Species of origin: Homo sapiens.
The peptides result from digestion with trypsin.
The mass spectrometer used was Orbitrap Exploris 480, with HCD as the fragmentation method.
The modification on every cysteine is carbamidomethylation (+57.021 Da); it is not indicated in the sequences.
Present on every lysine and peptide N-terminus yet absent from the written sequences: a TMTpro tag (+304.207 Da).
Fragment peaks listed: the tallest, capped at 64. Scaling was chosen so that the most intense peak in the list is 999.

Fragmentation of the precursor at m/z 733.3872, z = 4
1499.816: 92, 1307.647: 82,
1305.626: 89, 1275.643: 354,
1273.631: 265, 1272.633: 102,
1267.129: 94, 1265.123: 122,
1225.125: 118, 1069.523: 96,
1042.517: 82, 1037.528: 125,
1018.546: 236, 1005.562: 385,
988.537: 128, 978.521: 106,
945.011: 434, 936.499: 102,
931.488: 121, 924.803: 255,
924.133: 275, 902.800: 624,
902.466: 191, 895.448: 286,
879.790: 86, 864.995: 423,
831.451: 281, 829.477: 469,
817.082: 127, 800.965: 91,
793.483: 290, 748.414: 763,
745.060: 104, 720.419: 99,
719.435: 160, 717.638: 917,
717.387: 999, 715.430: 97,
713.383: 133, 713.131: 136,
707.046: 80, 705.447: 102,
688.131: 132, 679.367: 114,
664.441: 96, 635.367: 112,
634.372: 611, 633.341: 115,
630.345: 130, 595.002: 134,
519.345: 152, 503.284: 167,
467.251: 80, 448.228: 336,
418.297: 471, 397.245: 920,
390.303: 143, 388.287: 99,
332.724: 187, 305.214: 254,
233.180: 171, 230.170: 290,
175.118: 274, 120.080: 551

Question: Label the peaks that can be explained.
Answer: 175.118 = y1 | 664.441 = y3 | 332.724 = y3^2+ | 793.483 = y4 | 397.245 = y4^2+ | 1005.562 = y6 | 503.284 = y6^2+ | 719.435 = y7^2+ | 800.965 = y8^2+ | 829.477 = y9^2+ | 864.995 = y10^2+ | 945.011 = y11^2+ | 630.345 = y11^3+ | 1018.546 = y12^2+ | 679.367 = y12^3+ | 418.297 = b1 | 519.345 = b2 | 634.372 = b3 | 748.414 = b4 | 895.448 = b5 | 1042.517 = b6 | 1069.523 = b13^2+ | 988.537 = y6-NH3 | 936.499 = y11-NH3^2+ | 831.451 = b5-CH4SO | 978.521 = b6-CH4SO | 390.303 = a1 | 720.419 = a4 | 717.387 = p-CH4SO^4+ | 120.080 = imm(F) | 305.214 = cleaved tag | 717.638 = p-CH4SO^4+ M+1

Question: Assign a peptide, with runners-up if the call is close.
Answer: ITDNM(ox)FCAGYKPDEGKR
Confidence: 99%

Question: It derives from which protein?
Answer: Prothrombin (F2, P00734), residues 544 to 560.